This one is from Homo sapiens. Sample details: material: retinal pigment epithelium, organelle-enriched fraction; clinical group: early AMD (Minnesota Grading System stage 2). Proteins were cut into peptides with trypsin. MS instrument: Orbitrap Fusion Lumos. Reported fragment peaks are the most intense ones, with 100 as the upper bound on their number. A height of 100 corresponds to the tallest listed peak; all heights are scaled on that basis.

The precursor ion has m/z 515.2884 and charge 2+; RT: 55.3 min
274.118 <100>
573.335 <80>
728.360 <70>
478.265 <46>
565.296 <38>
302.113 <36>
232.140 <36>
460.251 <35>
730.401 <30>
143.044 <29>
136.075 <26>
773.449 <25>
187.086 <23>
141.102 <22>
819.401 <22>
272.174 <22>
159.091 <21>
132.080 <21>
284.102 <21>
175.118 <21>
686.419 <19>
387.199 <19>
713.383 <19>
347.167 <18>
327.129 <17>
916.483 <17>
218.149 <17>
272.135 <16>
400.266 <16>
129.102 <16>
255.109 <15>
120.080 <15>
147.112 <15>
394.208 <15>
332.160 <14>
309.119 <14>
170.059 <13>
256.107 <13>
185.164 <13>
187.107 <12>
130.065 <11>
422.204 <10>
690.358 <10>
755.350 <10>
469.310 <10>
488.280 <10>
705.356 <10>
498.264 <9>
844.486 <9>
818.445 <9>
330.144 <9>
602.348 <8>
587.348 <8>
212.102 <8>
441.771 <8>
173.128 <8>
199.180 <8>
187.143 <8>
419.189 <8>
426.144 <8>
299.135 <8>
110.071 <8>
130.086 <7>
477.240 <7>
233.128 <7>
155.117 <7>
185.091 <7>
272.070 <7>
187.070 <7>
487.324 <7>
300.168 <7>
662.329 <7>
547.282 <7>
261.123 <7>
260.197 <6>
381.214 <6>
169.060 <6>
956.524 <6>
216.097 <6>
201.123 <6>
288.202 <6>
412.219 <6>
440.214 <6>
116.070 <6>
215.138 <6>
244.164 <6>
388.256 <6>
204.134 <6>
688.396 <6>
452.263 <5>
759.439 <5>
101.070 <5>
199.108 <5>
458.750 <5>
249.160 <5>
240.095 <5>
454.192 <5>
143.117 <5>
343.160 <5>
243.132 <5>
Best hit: IWQDVQLK (0.90)
Mods: none
Theoretical neutral mass: 1028.5655 Da
Bond coverage: 7 of 7
From protein: Syndetin (VPS50, Q96JG6)
Protein's organism: Homo sapiens
Neutral mass: 1028.562 Da
Stretches of unproven order: none
Peak assignments: y1 147.112; y2 260.197; y3 388.256; y4 487.324; y4^2+ 244.164; y5 602.348; y6 730.401; y7 916.483; y7^2+ 458.750; b2 300.168; y1-18 129.102; y1-17 130.086; y4-18 469.310; y6-17 713.383; a2 272.174; immonium Q 101.070; immonium W 159.091
Likely also present: EGASILLDGR, 2+, precursor 515.78. Ions: y1 175.118; b2 187.070; y2 232.140; y3 347.167; y4 460.251; y5 573.335; y6 686.419; y7 773.449; y8 844.486